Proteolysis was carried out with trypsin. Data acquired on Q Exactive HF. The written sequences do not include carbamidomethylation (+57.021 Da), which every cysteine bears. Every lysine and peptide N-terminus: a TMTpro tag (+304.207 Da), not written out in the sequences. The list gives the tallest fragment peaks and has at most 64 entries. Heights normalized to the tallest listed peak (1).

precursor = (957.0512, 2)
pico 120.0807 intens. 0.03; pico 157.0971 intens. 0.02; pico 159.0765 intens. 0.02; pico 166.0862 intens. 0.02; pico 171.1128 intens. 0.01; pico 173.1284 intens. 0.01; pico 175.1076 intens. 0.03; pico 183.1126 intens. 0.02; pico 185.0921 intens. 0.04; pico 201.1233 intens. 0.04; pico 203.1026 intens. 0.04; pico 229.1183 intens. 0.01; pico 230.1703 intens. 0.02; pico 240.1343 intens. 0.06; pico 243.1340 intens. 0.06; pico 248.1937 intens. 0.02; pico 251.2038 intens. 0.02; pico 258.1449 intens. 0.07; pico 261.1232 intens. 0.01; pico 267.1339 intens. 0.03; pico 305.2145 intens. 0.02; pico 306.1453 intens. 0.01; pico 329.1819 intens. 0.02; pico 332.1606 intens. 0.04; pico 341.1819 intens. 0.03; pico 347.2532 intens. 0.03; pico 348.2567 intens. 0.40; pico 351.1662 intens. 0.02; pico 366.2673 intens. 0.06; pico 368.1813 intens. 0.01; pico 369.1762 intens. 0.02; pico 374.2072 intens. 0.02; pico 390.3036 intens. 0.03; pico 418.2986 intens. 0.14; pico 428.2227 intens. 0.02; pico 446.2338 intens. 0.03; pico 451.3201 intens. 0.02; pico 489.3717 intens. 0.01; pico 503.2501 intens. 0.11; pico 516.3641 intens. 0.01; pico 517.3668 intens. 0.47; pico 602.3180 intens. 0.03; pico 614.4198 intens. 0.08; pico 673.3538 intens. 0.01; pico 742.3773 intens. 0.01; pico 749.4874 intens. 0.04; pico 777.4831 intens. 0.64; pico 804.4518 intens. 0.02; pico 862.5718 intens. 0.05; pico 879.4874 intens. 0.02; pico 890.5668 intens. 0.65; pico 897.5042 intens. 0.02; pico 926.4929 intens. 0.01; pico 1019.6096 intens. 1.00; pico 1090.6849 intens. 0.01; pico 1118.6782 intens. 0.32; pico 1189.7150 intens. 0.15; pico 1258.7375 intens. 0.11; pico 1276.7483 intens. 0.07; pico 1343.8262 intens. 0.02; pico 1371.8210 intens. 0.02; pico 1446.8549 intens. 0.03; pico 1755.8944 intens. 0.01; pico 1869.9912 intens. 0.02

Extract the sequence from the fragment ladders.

Precursor record: m/z 957.0512 | charge 2+ | neutral mass 1912.088 Da.

The y series goes from the C-terminus, and its starting value is water plus a proton (19.018):
y1 166.0862: +147.0684 = F
y2 267.1339: +101.0477 = T
y3 368.1813: +101.0474 = T
What is left from the last y ion to MH+: 1544.91 = unidentified residues

For the b series, read from the N-terminus and start from a proton (1.007):
b1 418.2986: +417.2913 = L/I with the terminal +304.21
b2 517.3668: +99.0682 = V
b3 614.4198: +97.0530 = P
b4 777.4831: +163.0633 = Y
b5 890.5668: +113.0837 = L/I
b6 1019.6096: +129.0428 = E
b7 1118.6782: +99.0686 = V
b8 1189.7150: +71.0368 = A
b9 1276.7483: +87.0333 = S
b11 1446.8549: +170.1066 = a gap that may be A + V, or G + L/I (this step gives no order)

The complement of y 368.1813 lies 99.07 from b 1446.8549: V

Together the steps give LVPYLEVAS<170.1066>VTTF, with each open stretch written as its mass. Mass does not tell L from I, so L stands for either.

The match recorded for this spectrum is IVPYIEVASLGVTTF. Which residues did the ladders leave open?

LG weighs 170.106, for the gap of 170.1066.
Its calculated mass is 1912.088 Da, and the precursor gives 1912.088.

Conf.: 0.99
Assignments:
1019.61	b6
890.57	b5
777.48	b4
517.37	b2
1118.68	b7
1189.72	b8
418.30	b1
1258.74	b9-H2O
503.25	int(PYIE)
614.42	b3
258.14	int(VAS)
1276.75	b9
240.13	int(VAS-H2O)
243.13	int(IE)
862.57	a5
185.09	int(TT-H2O)
203.10	int(TT)
749.49	a4
201.12	int(SL)
267.13	y2
1446.85	b11
602.32	int(PYIEV)
390.30	a1
120.08	F immonium
175.11	int(TT-CO)
1371.82	b10-H2O
305.21	cleaved tag
157.10	int(GV)
374.21	int(PYI)
329.18	int(ASLG)
159.08	int(AS)
183.11	int(SL-H2O)
166.09	y1
229.12	int(EV)
368.18	y3
173.13	int(SL-CO)
673.35	int(PYIEVA)
171.11	int(VA)
261.12	int(PY)
1090.68	a7
489.37	a2